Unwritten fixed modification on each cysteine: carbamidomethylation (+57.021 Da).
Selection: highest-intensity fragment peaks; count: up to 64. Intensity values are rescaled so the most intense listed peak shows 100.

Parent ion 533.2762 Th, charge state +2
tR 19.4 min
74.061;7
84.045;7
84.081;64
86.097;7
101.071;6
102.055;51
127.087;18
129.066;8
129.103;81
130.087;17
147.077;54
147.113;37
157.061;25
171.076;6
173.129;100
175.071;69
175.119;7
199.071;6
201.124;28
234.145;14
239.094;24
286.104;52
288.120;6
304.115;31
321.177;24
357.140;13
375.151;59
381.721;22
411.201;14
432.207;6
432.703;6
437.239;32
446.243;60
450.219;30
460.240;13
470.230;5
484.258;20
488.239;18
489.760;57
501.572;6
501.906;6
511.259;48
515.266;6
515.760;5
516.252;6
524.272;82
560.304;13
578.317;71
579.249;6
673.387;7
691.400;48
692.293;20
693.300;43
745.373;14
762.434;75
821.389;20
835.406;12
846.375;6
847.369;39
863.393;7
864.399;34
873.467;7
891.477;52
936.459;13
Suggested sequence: SSEAIKESSK (confidence 99%)
Mods: none; Theoretical neutral mass: 1064.5350 Da; Precursor mass error: +2.7 ppm; Explained intensity: 70%; Cleavages seen: 9 of 9; Protein: AT-rich interactive domain-containing protein 1A (ARID1A, O14497); Location: 1929-1938; Protein's organism: Homo sapiens; Observed mass: 1064.538 Da; Order taken from the database: none
Assignments: {"84.045": "immonium E-H2O", "84.081": "immonium K-NH3", "86.097": "immonium L/I", "102.055": "immonium E", "129.103": "y1-H2O", "130.087": "y1-NH3", "147.077": "a2", "147.113": "y1", "157.061": "b2-H2O", "175.071": "b2", "234.145": "y2", "286.104": "b3-H2O", "288.120": "SEA internal", "304.115": "b3", "321.177": "y3", "357.140": "b4-H2O", "375.151": "b4", "381.721": "y7(2+)", "432.207": "y4-H2O", "437.239": "y8-H2O(2+)", "446.243": "y8(2+)", "450.219": "y4", "460.240": "a5", "470.230": "b5-H2O", "488.239": "b5", "489.760": "y9(2+)", "524.272": "precursor-H2O(2+)", "560.304": "y5-H2O", "578.317": "y5", "673.387": "y6-H2O", "691.400": "y6", "745.373": "b7", "762.434": "y7", "873.467": "y8-H2O", "891.477": "y8"}

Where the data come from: Species: Homo sapiens. Sample details: material: glioblastoma cell line cells. Fragmentation was done with HCD.